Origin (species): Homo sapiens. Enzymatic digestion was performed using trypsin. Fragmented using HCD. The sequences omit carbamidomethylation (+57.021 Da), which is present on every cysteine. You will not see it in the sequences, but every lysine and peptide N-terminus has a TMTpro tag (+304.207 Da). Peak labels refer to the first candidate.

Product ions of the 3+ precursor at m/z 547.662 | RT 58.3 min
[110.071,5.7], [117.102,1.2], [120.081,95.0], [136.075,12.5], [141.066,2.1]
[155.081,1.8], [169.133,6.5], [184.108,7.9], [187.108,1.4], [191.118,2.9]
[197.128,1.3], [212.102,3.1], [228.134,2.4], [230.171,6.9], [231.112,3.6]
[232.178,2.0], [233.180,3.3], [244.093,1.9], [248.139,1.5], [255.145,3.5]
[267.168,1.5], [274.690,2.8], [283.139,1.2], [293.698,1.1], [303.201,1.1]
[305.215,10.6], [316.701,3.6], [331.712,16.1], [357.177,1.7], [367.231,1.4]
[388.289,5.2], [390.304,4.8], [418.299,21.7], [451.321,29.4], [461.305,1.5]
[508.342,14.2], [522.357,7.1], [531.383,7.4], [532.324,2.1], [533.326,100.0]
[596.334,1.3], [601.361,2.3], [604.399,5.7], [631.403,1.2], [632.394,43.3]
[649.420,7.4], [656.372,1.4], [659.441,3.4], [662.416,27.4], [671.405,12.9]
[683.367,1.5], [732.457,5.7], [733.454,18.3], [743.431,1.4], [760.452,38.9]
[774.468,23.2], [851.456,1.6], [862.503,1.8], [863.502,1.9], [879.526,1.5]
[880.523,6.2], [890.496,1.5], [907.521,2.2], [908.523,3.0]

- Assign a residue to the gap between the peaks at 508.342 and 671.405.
  The gap equals 163.063 and corresponds to tyrosine (Y), which has a residue mass of 163.063.

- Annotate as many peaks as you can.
  451.321: y1 +K
508.342: y2 +G
671.405: y3 +Y
418.299: b1 +I
531.383: b2 +L
659.441: b3 +Q
774.468: b4 +D
390.304: a1
357.177: internal-LQD
136.075: Imm-Y
305.215: whole tag

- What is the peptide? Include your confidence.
  ILQDPVYGK (high, 90%)